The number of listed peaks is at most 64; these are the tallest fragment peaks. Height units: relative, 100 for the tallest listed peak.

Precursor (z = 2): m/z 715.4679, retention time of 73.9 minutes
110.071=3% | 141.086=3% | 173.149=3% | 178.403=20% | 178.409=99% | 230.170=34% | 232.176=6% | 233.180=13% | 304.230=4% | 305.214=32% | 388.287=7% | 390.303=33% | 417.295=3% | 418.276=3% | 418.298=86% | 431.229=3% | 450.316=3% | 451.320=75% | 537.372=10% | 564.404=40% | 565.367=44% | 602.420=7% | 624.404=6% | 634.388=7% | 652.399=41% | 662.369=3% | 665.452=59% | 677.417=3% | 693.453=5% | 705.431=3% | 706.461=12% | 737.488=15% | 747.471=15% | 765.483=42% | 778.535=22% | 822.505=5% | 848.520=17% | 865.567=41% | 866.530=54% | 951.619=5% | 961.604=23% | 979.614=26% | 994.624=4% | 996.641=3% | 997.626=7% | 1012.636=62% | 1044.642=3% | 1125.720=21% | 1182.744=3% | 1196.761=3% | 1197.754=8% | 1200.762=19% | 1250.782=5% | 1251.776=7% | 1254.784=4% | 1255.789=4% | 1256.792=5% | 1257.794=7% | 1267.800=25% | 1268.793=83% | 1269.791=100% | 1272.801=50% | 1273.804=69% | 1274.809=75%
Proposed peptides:
#1 (tmtpro)-LFSLTLK(tmtpro) - 80%
#2 (tmtpro)-LFSITLK(tmtpro) - 10%
#3 (tmtpro)-LFSLTIK(tmtpro) - 10%
These differ only by I and L, which have the same mass.
Neutral mass: 1428.921 Da
Marked peaks, assuming the first: 451.320 [y1], 564.404 [y2], 665.452 [y3], 778.535 [y4], 865.567 [y5], 1012.636 [y6], 418.298 [b1], 565.367 [b2], 652.399 [b3], 765.483 [b4], 866.530 [b5], 979.614 [b6], 994.624 [y6-H2O], 634.388 [b3-H2O], 747.471 [b4-H2O], 848.520 [b5-H2O], 961.604 [b6-H2O], 390.303 [a1], 537.372 [a2], 624.404 [a3], 737.488 [a4], 951.619 [a6], 706.461 [p-H2O^2], 305.214 [cleaved tag]

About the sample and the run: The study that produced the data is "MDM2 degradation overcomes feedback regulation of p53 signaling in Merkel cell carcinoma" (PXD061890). Derived from Homo sapiens. The enzyme used for digestion was trypsin. Instrument: Orbitrap Fusion Lumos; fragmentation: HCD.